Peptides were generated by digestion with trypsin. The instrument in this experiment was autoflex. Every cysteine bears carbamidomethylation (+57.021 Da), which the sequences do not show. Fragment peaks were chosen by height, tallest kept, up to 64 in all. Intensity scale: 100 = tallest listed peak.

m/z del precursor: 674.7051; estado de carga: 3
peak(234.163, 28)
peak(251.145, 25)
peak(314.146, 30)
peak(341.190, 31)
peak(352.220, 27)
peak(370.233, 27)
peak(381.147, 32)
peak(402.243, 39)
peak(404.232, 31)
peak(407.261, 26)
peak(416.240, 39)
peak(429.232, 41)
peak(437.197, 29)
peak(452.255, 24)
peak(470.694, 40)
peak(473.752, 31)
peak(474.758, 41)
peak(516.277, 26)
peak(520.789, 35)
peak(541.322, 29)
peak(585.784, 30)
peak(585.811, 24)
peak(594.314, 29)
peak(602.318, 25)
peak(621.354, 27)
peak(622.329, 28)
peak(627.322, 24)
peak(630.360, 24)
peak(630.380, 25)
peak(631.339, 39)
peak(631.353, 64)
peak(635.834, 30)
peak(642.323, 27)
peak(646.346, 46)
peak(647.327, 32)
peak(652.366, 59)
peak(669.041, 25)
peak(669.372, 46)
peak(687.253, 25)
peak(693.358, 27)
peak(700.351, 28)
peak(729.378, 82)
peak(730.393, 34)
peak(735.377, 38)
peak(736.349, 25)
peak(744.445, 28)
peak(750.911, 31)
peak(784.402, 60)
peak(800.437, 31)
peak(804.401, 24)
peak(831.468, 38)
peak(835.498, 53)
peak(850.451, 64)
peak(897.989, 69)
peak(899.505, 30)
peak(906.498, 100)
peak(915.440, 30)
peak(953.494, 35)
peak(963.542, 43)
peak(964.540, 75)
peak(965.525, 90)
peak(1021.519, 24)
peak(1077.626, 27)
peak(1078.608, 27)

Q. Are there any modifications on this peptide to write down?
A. None.

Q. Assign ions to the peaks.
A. y3 +FIK = 407.261; y5 +VD = 621.354; y7 +TI = 835.498; y8 +E = 964.540; y9 +L = 1077.626; y12++ +HEN = 729.378; y15++ +ILQ = 906.498; b7 = 831.468; b7++ = 416.240; b10++ +NLE = 594.314; b13++ +TIV = 750.911; y13-H2O++ = 784.402; y15-NH3++ = 897.989; b9-H2O++ = 520.789; b10-NH3++ = 585.811; b11-H2O++ = 635.834; precursor-NH3+++ = 669.041; internal HEN = 381.147; internal TIVD = 429.232; precursor-NH3+++ 13C = 669.372

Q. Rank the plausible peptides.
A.
1) PLILQHENLETIVDFIK, 0.99

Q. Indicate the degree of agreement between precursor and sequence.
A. -13.0 ppm, based on a calculated m/z of 674.7139.

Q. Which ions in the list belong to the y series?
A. y3, y5, y7, y8, y9, y12 and y15.

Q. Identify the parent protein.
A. TBC1 domain family member 1 (TBC1D1, Q86TI0), residues 1011 to 1027.

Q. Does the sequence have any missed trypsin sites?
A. No.